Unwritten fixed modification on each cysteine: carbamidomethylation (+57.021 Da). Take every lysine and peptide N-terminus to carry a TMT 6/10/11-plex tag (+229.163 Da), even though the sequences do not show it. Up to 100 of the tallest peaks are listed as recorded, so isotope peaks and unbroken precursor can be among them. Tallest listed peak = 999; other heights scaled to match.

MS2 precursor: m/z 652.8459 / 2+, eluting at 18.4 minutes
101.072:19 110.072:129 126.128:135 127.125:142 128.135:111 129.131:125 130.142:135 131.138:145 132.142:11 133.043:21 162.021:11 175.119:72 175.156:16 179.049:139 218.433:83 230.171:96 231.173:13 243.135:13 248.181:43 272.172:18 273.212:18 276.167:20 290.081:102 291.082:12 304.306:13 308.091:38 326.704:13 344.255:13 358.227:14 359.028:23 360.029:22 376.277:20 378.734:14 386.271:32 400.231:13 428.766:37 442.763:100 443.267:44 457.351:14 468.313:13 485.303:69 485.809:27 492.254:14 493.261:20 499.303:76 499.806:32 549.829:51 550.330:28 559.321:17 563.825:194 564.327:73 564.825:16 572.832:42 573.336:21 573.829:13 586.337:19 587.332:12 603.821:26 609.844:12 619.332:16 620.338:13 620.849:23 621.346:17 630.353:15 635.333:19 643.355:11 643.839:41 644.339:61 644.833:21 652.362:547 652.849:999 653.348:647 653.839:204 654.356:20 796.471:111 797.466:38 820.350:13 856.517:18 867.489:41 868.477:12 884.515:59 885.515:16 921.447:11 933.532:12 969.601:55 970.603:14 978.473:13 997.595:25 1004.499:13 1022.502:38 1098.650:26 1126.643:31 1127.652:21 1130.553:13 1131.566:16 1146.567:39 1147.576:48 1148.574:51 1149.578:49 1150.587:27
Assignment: RVPSSQIEC, good, 95%
Modified residues: only the fixed ones | Bond coverage: 6 of 8 | Precursor neutral mass: 1303.677 Da
Fragment matches: 101.07 immonium Q, 126.13 reporter, 127.13 reporter, 128.14 reporter, 129.13 reporter, 130.14 reporter, 131.14 reporter, 132.14 reporter iso1, 133.04 immonium C(cam), 179.05 y1, 230.17 tag ion, 231.17 tag ion iso1, 290.08 y2-H2O, 291.08 y2-H2O iso1, 308.09 y2, 326.70 b4-NH3++, 378.73 b5++, 386.27 b1, 442.76 b6++, 443.27 b6++ iso1, 468.31 b2-NH3, 499.30 b7++, 499.81 b7++ iso1, 563.83 b8++, 564.33 b8++ iso1, 564.83 b8++ iso2, 643.84 p-H2O++, 644.34 p-NH3++, 652.85 p++, 653.35 p++ iso1, 820.35 y7, 856.52 a6, 867.49 b6-NH3, 884.52 b6, 885.52 b6 iso1, 969.60 a7, 970.60 a7 iso1, 997.60 b7, 1098.65 a8, 1126.64 b8, 1127.65 b8 iso1

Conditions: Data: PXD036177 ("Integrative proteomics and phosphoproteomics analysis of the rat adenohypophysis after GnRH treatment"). Organism of origin: Rattus norvegicus. The study asks how gonadotropin-releasing hormone (GnRH) stimulation changes protein abundance and protein phosphorylation in the rat adenohypophysis, in relation to FSH synthesis and secretion. Male rats received a GnRH analog (gonadorelin) or served as negative controls, three pooled replicates per group. Samples were TMT-labelled, combined, fractionated by high-pH HPLC and analysed for the proteome and an IMAC-enriched phosphoproteome. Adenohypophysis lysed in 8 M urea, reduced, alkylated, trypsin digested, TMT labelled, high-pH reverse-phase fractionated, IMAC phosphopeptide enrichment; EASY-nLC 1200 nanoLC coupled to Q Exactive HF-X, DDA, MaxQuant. Experimental condition: material: adenohypophysis; multiplexed conditions: negative control and GnRH (gonadorelin) treated. The peptides result from digestion with trypsin. Precursors were fragmented using HCD.